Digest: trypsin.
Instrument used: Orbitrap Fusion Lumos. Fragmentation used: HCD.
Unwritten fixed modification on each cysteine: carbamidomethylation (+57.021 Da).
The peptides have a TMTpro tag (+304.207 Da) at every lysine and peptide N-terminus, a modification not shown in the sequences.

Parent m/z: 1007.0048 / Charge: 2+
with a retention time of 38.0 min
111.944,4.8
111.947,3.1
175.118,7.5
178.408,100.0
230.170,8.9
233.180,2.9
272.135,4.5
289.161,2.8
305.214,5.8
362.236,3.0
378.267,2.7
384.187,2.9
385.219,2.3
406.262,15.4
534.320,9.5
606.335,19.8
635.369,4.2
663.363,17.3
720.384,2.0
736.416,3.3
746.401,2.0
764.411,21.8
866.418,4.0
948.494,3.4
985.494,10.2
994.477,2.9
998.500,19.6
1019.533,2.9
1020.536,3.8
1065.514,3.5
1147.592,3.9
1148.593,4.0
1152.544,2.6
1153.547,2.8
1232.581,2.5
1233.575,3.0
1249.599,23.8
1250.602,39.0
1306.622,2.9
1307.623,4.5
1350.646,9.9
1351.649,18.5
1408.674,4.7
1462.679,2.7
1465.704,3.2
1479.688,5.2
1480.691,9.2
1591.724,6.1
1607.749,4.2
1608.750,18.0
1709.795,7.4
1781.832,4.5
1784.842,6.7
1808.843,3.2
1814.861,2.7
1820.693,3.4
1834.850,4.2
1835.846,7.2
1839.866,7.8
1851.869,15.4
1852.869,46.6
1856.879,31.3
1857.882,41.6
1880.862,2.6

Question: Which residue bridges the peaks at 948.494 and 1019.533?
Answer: The separation is 71.039, consistent with alanine (A) at residue mass 71.037.

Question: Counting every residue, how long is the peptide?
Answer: A total of 15 residues.

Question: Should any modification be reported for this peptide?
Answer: None to report.

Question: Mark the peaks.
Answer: 175.118 y1+ | 272.135 y2-NH3+ | 289.161 y2+ | 305.214 whole tag | 378.267 a1+ | 384.187 int PSAQ | 385.219 y3-NH3+ | 406.262 b1+ | 534.320 b2+ | 606.335 y5+ | 635.369 a3+ | 663.363 b3+ | 736.416 a4+ | 746.401 b4-H2O+ | 764.411 b4+ | 866.418 y7+ | 948.494 b6+ | 994.477 y8+ | 998.500 prec-NH3++ | 1019.533 b7+ | 1065.514 y9+ | 1147.592 b8+ | 1148.593 b8+ M+1 | 1152.544 y10+ | 1153.547 y10+ M+1 | 1232.581 y11-NH3+ | 1233.575 y11-NH3+ M+1 | 1249.599 y11+ | 1350.646 y12+ | 1479.688 y13+ | 1480.691 y13+ M+1 | 1607.749 y14+

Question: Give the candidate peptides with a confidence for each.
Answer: TQETPSAQMEGFLNR, 99%

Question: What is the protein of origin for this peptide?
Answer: Spectrin beta chain, non-erythrocytic 1 (SPTBN1, Q01082), residues 2192 to 2206.

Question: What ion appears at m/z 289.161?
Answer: m/z 289.161 is labelled y2+, which refers to the last 2 residues (NR), charge 1+.

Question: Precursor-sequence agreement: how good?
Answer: The deviation from the calculated m/z of 1007.0052 is -0.4 ppm.

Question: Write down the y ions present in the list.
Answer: y1, y2, y5, y7, y8, y9, y10, y11, y12, y13 and y14.